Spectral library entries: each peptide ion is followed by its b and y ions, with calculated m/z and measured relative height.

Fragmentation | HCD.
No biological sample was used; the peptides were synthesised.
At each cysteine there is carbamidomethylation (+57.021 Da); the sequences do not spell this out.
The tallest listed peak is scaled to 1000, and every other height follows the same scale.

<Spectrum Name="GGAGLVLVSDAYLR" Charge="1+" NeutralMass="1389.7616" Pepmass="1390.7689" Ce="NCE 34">
<mz_array>175.119 243.109 288.203 356.193 451.266 455.261 522.303 568.345 637.330 667.414 724.362 823.431 936.515 940.510 1103.573 1276.726</mz_array>
<intensity_array>300 40 30 130 60 150 1000 120 60 60 40 30 40 20 20 20</intensity_array>
<ann>"y1" "b4" "y2" "b5" "y3" "b6" "y4" "b7" "y5" "b8" "y6" "y7" "y8" "b11" "b12" "y12"</ann>
</Spectrum>

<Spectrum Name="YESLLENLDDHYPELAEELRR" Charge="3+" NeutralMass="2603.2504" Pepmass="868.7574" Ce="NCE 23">
<mz_array>293.113 380.145 493.229 556.807 706.868 764.381 821.895 878.437 935.458 999.979 1056.521 1113.063 1156.579</mz_array>
<intensity_array>444 333 111 222 333 222 444 222 667 1000 778 111 667</intensity_array>
<ann>"b2" "b3" "b4" "y9++" "y11++" "y12++" "y13++" "y14++" "y15++" "y16++" "y17++" "y18++" "y19++"</ann>
</Spectrum>

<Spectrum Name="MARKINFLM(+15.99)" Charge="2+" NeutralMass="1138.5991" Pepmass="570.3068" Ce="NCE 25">
<mz_array>166.053 203.085 279.137 359.186 426.206 431.242 469.268 487.281 487.784 504.787 540.249 600.365 653.333 714.408 781.428 861.476 937.529 974.560 1008.566</mz_array>
<intensity_array>630 30 340 50 90 140 30 70 1000 30 60 230 10 190 30 300 10 520 20</intensity_array>
<ann>"y1" "b2" "y2" "b3" "y3" "b7++" "y7++" "b4" "b8++" "y8++" "y4" "b5" "y5" "b6" "y6" "b7" "y7" "b8" "y8"</ann>
</Spectrum>

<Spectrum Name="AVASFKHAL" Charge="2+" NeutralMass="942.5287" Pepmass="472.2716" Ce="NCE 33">
<mz_array>132.102 171.113 203.139 242.150 308.184 329.182 340.198 351.700 371.206 387.219 406.724 436.753 468.293 615.361 702.393 741.404 773.430 812.441 872.499</mz_array>
<intensity_array>140 1000 110 120 50 20 930 160 60 280 30 90 200 190 390 40 880 20 30</intensity_array>
<ann>"y1" "b2" "y2" "b3" "y5++" "b4" "y3" "y6++" "b7++" "y7++" "b8++" "y8++" "y4" "y5" "y6" "b7" "y7" "b8" "y8"</ann>
</Spectrum>

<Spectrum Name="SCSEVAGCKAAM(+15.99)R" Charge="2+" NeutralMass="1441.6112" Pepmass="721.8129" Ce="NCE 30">
<mz_array>175.119 248.070 335.102 393.191 440.710 464.145 464.229 490.244 554.766 563.213 598.282 678.297 752.354 809.376 880.413 979.481 1195.556</mz_array>
<intensity_array>120 440 170 110 120 500 170 170 110 190 570 210 130 880 1000 440 370</intensity_array>
<ann>"y1" "b2" "b3" "y3" "y8++" "b4" "y4" "y9++" "y10++" "b5" "y11++" "y12++" "y6" "y7" "y8" "y9" "y11"</ann>
</Spectrum>

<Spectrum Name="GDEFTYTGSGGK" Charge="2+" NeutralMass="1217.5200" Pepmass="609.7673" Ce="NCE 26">
<mz_array>147.113 173.056 204.134 261.156 302.098 348.188 385.688 405.209 449.167 459.222 506.257 523.743 550.214 669.320 713.278 770.368 917.436 1046.479</mz_array>
<intensity_array>10 380 20 60 410 50 20 220 80 30 400 20 90 630 20 1000 500 70</intensity_array>
<ann>"y1" "b2" "y2" "y3" "b3" "y4" "y8++" "y5" "b4" "y9++" "y6" "y10++" "b5" "y7" "b6" "y8" "y9" "y10"</ann>
</Spectrum>

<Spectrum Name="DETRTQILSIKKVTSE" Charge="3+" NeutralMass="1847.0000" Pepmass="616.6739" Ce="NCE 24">
<mz_array>148.060 235.092 366.170 422.712 502.803 563.304 691.398 731.332 807.465 844.416 891.515</mz_array>
<intensity_array>1000 500 250 250 250 250 500 500 250 750 750</intensity_array>
<ann>"y1" "y2" "b6++" "b7++" "y9++" "y5" "y6" "b6" "b14++" "b7" "y8"</ann>
</Spectrum>

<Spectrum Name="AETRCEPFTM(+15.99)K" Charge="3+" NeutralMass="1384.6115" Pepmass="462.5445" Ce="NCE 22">
<mz_array>201.087 229.622 294.148 309.637 320.162 374.158 395.196 422.685 458.236 496.219 542.264 542.749 593.273 618.266 620.260 639.317 657.794 747.309</mz_array>
<intensity_array>220 10 10 30 330 210 90 70 20 10 80 30 1000 40 10 420 200 180</intensity_array>
<ann>"b2" "b4++" "y2" "b5++" "y5++" "b6++" "y3" "b7++" "b4" "b8++" "y4" "y8++" "y9++" "b5" "b10++" "y5" "y10++" "b6"</ann>
</Spectrum>